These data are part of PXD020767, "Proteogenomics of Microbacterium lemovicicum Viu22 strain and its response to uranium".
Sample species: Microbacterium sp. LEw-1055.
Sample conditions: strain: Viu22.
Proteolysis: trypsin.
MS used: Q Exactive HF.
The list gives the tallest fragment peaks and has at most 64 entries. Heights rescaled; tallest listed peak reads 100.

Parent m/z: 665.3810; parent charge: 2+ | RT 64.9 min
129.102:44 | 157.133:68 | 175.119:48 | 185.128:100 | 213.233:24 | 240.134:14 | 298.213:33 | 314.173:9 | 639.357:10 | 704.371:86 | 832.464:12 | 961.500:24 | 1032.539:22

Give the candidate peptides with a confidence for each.
ALLAEKPFGIDR (confident, 99%)

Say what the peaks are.
b2 (185.128), y6 (704.371), a2 (157.133), y1 (175.119), b3 (298.213), y8 (961.500), y9 (1032.539), y7 (832.464), internal LAE (314.173)

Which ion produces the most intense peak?
m/z 185.128: b2, the first 2 residues (AL), charge 1+.

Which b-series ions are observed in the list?
b2 and b3.

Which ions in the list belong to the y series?
y1, y6, y7, y8 and y9.